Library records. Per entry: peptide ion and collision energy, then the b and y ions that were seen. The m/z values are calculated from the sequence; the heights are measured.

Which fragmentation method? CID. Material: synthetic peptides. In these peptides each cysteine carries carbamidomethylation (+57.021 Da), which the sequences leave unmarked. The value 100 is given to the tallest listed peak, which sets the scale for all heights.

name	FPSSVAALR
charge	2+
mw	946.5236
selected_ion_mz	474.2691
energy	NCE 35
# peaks
175.119  3 "y1"
245.128  22 "b2"
288.203  2 "y2"
332.160  6 "b3"
352.208  2 "y7++"
359.240  9 "y3"
400.735  100 "y8++"
419.193  3 "b4"
430.277  36 "y4"
518.261  5 "b5"
529.346  15 "y5"
589.298  2 "b6"
616.378  18 "y6"
703.410  63 "y7"
773.419  1 "b8"
800.462  7 "y8"

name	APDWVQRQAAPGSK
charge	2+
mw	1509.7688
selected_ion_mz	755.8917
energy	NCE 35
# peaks
234.145  2 "y2"
284.124  1 "b3"
291.166  3 "y3"
388.219  62 "y4"
459.256  10 "y5"
470.203  2 "b4"
526.767  1 "b9++"
530.293  4 "y6"
562.286  2 "b10++"
569.272  2 "b5"
614.333  47 "y11++"
639.323  1 "b12++"
658.352  2 "y7"
671.847  19 "y12++"
682.839  4 "b13++"
697.330  2 "b6"
720.373  9 "y13++"
814.453  6 "y8"
853.432  4 "b7"
942.512  8 "y9"
981.490  4 "b8"
1041.580  5 "y10"
1052.527  18 "b9"
1123.564  100 "b10"
1227.659  1 "y11"
1277.639  2 "b12"
1342.686  1 "y12"
1364.671  3 "b13"

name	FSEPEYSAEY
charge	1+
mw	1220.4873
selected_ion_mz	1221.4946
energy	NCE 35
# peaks
590.246  5 "b5"
632.256  7 "y5"
753.309  21 "b6"
761.299  2 "y6"
840.341  23 "b7"
858.352  100 "y7"
911.378  39 "b8"
987.394  14 "y8"
1040.421  84 "b9"

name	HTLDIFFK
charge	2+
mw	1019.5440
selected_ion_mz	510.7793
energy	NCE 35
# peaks
239.114  43 "b2"
294.181  29 "y2"
467.225  57 "b4"
554.334  86 "y4"
727.377  29 "b6"
782.445  100 "y6"
874.446  29 "b7"
883.492  86 "y7"

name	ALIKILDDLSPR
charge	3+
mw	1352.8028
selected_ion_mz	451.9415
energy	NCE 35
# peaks
185.128  8 "b2"
236.648  1 "y4++"
272.172  5 "y2"
294.161  2 "y5++"
298.213  1 "b3"
351.674  2 "y6++"
359.204  22 "y3"
384.255  2 "b7++"
441.768  4 "b8++"
472.288  4 "y4"
498.310  5 "b9++"
528.806  5 "y9++"
541.826  2 "b10++"
585.348  100 "y10++"
587.315  4 "y5"
641.890  2 "y11++"
652.476  3 "b6"
702.342  1 "y6"
767.503  2 "b7"
882.529  8 "b8"

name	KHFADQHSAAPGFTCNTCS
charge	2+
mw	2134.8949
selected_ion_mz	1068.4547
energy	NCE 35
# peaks
484.267  1 "b4"
599.294  14 "b5"
641.202  2 "y5"
727.352  3 "b6"
742.249  5 "y6"
828.373  3 "b15++"
862.344  1 "y16++"
864.411  9 "b7"
885.394  5 "b16++"
889.318  2 "y7"
935.918  10 "b17++"
946.339  3 "y8"
951.443  7 "b8"
1004.407  24 "y18++"
1015.933  19 "b18++"
1022.480  24 "b9"
1043.392  100 "y9"
1093.517  86 "b10"
1114.429  22 "y10"
1185.466  3 "y11"
1190.570  2 "b11"
1247.592  2 "b12"
1272.498  5 "y12"
1394.660  12 "b13"
1409.557  5 "y13"
1495.708  3 "b14"
1537.616  7 "y14"
1652.643  1 "y15"
1655.738  1 "b15"
1723.680  3 "y16"
1870.748  4 "y17"